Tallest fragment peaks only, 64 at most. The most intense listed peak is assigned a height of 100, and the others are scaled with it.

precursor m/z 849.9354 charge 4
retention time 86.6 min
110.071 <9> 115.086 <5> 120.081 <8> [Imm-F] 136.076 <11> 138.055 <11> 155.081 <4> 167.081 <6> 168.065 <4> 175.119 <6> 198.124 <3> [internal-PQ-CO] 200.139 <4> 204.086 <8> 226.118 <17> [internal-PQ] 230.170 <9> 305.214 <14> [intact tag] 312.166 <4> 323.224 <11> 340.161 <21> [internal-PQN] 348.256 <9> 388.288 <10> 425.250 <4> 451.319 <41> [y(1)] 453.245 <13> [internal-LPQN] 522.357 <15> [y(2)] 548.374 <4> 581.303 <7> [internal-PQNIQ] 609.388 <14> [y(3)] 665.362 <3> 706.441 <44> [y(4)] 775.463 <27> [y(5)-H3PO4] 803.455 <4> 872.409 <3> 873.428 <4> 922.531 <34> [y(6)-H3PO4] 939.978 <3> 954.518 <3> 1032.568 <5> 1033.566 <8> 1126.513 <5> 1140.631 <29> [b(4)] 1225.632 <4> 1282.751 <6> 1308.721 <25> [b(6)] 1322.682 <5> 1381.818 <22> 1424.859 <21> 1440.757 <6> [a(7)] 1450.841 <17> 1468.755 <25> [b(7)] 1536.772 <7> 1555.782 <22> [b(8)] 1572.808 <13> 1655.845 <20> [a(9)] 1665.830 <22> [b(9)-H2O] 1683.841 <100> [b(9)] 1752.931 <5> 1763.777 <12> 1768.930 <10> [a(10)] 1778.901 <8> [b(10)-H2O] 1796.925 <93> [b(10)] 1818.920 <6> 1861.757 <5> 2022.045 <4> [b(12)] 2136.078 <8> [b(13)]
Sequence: (+304.21)-K(+304.21)ENC(+57.02)PAC(+57.02)SQLPQNIQFS(+79.97)PSAK(+304.21)
Certainty: almost certain, 99%
Mods: a TMTpro tag on the N-terminus, a TMTpro tag on K1, carbamidomethylation on C4, carbamidomethylation on C7, phosphorylation on S17 and a TMTpro tag on K21; Error: -1.9 ppm; Cleavages seen: 12 of 20; Taxon: Rattus norvegicus; Neutral mass: 3395.712 Da

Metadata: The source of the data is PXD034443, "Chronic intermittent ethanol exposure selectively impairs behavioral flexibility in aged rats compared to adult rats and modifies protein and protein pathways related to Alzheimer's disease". The sample was prepared from Rattus norvegicus. Recorded for this sample: material: hippocampus; time: aged (70 weeks old at start); extract: phosphopeptide enrichment; tmt mix: ethanol gavage and water gavage rats; fraction: 5. Cleaved with trypsin. Run on Q Exactive HF.